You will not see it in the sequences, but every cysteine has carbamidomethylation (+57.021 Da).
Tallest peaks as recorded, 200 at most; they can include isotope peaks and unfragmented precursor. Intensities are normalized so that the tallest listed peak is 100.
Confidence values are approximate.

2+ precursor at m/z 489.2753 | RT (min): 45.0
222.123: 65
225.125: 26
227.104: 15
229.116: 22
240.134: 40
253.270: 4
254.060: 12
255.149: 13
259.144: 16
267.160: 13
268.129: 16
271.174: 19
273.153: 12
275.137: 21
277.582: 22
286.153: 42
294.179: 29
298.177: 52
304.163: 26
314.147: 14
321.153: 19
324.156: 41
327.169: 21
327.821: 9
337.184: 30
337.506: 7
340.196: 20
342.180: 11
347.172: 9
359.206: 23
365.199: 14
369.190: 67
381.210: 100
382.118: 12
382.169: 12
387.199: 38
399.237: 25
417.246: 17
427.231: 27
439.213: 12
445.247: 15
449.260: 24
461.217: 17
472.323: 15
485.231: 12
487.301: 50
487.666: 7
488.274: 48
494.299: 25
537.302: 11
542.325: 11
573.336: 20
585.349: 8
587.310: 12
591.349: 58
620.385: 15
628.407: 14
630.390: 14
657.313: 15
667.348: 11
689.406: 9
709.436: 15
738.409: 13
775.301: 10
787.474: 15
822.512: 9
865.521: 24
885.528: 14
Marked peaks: 222.123: b2-H2O, 240.134: b2, 294.179: y2, 359.206: a3, 369.190: b3-H2O, 381.210: y3, 387.199: b3, 494.299: y4, 573.336: y5-H2O, 591.349: y5, 667.348: b6-NH3, 738.409: y6
Proposed peptide: (pyro)-QKFPLSFK
Match confidence: very strong
PTMs: cyclisation to pyroglutamate on the N-terminus; Molecular formula: C49H72N10O11; Calculated monoisotopic mass: 976.5382 Da; Error: -2.2 ppm; Share of listed intensity explained: 33%; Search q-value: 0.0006; Measured neutral mass: 976.536 Da; Order not fixed by the main ion series: Q1-K2, F7-K8

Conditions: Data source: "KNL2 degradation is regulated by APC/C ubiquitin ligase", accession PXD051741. Sample source (organism): Arabidopsis thaliana. Experimental condition: extract: IgG bead affinity purification, in-gel tryptic digest. Proteins were cut into peptides with trypsin. Acquired on maXis.